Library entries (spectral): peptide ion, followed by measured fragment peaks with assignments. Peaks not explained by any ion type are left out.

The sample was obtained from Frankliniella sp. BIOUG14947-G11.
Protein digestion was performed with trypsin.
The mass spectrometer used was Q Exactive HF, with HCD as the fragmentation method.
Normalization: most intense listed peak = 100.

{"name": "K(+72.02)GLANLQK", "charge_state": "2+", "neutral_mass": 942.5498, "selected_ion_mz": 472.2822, "mz": [129.102, 130.086, 147.113, 173.128, 230.149, 258.145, 275.174, 371.227, 442.263, 573.336, 686.419, 743.443], "h": [67, 43, 33, 35, 23, 62, 21, 32, 27, 31, 45, 100], "ann": ["y1-H2O", "y1-NH3", "y1", "a1", "a2", "b2", "y2", "b3", "b4", "y5", "y6", "y7"]}
Confidence in the match: 0.90

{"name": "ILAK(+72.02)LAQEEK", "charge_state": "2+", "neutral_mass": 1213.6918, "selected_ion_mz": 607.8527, "mz": [129.102, 130.086, 147.113, 199.180, 227.175, 298.212, 385.244, 387.187, 459.251, 498.329, 533.258, 551.309, 604.289, 717.376, 917.493, 988.529, 1101.611], "h": [12, 7, 10, 53, 38, 7, 13, 6, 6, 9, 13, 6, 25, 45, 39, 100, 16], "ann": ["y1-H2O", "y1-NH3", "y1", "a2", "b2", "b3", "internal LAK(+72.02)", "y3-H2O", "y7++", "b4", "y4", "y9++", "y5", "y6", "y7", "y8", "y9"]}
Confidence in the match: 0.90

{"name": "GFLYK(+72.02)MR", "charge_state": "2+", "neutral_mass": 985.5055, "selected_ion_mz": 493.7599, "mz": [120.081, 136.075, 175.118, 177.102, 205.097, 306.159, 318.181, 506.275, 669.337, 782.420], "h": [48, 27, 19, 100, 46, 17, 8, 53, 99, 87], "ann": ["imm. F", "imm. Y", "y1", "a2", "b2", "y2", "b3", "y3", "y4", "y5"]}
Confidence in the match: 0.90